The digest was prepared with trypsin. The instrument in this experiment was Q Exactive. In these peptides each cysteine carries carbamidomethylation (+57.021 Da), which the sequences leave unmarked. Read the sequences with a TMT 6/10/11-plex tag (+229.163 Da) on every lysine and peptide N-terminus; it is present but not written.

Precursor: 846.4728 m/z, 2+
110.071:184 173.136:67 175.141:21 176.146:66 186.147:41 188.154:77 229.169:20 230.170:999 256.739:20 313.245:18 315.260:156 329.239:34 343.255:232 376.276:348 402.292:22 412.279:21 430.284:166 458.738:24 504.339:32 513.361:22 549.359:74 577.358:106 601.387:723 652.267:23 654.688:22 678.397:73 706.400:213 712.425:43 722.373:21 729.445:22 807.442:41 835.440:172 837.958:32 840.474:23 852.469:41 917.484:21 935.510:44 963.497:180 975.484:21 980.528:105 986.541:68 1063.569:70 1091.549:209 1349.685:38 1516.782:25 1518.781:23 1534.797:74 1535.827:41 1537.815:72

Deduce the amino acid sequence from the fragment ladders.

The precursor sits at m/z 846.4728 with charge 2+, so the neutral mass is 1690.931 Da.

The y ions, taken from the C-terminus, build up from water plus a proton (19.018):
y1 376.276: +357.258 = K(+229.16)
y2 504.339: +128.063 = Q
y3 601.387: +97.048 = P
y4 729.445: +128.058 = Q
y6 986.541: +257.096 = a mass that would fit C(+57.02) + P, or E + Q
y 1349.685: +363.144 = residues left unassigned
Difference between MH+ and the last y ion: 342.25 = L/I with the terminal +229.16

b fragments, read from the N-terminus, starting with one proton (1.007):
b1 343.255: +342.248 = L/I with the terminal +229.16
b2 430.284: +87.029 = S
b3 577.358: +147.074 = F
b4 706.400: +129.042 = E
b5 835.440: +129.040 = E
b6 963.497: +128.057 = Q
b7 1091.549: +128.052 = Q
From the last b ion to the whole peptide (MH+, less water): 582.38 = residues left unassigned

Matched to LSFEEQQPQK, 1690.930 Da calc. The ladders do not distinguish L from I.

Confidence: high, 99%
Ions assigned: 230.17 = whole tag; 315.26 = a1; 343.26 = b1; 376.28 = y1; 402.29 = a2; 412.28 = b2-H2O; 430.28 = b2; 504.34 = y2; 549.36 = a3; 577.36 = b3; 601.39 = y3; 678.40 = a4; 706.40 = b4; 712.43 = y4-NH3; 729.45 = y4; 807.44 = a5; 835.44 = b5; 837.96 = precursor-NH3^2; 840.47 = y5-NH3; 935.51 = a6; 963.50 = b6; 986.54 = y6; 1091.55 = b7; 1349.69 = y9